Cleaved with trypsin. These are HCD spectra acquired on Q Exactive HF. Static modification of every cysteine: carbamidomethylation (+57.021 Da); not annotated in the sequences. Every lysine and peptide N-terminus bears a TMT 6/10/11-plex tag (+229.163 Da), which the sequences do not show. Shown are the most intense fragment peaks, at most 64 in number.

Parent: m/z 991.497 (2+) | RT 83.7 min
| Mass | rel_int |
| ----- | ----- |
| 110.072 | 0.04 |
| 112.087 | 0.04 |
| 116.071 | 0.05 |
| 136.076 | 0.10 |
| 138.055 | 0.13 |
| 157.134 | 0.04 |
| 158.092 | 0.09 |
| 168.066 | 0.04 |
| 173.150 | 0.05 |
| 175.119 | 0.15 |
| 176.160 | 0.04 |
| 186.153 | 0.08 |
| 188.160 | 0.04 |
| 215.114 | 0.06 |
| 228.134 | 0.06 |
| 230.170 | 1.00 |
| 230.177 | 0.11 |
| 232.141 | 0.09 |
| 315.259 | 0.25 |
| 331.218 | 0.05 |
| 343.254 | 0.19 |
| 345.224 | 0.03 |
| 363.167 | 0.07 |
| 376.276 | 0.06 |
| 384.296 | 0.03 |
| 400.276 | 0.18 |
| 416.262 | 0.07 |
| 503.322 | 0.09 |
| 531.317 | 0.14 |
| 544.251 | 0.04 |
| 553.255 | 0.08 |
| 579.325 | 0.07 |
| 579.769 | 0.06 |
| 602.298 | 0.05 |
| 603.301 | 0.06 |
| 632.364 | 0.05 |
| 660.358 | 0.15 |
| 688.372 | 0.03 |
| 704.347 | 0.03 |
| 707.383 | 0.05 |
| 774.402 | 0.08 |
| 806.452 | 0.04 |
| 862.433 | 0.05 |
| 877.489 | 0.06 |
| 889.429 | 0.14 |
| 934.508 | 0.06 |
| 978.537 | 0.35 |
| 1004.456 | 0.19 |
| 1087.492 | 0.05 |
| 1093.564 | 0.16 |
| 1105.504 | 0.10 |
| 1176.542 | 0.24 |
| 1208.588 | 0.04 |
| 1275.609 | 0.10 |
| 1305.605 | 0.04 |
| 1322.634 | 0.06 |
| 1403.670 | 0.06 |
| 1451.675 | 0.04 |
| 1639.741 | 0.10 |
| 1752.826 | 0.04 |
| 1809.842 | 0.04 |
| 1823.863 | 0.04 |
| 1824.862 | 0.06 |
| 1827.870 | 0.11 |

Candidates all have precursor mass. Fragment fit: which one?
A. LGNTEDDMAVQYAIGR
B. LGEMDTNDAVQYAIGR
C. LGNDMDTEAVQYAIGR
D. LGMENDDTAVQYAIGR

Option D.

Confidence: 99%
Explained peaks:
112.09 immonium R-NH3
136.08 immonium Y
158.09 y1-NH3
175.12 y1
215.11 y2-NH3
228.13 VQ internal
230.17 whole tag
232.14 y2
315.26 a1
343.25 b1
345.22 y3
363.17 QYA internal
400.28 b2
416.26 y4
503.32 a3
531.32 b3
579.33 y5
632.36 a4
660.36 b4
707.38 y6
774.40 b5
806.45 y7
877.49 y8
889.43 b6
978.54 y9
1004.46 b7
1087.49 b8-H2O
1093.56 y10
1105.50 b8
1176.54 b9
1208.59 y11
1275.61 b10
1305.61 y12-NH3
1322.63 y12
1403.67 b11
1451.68 y13
1639.74 y15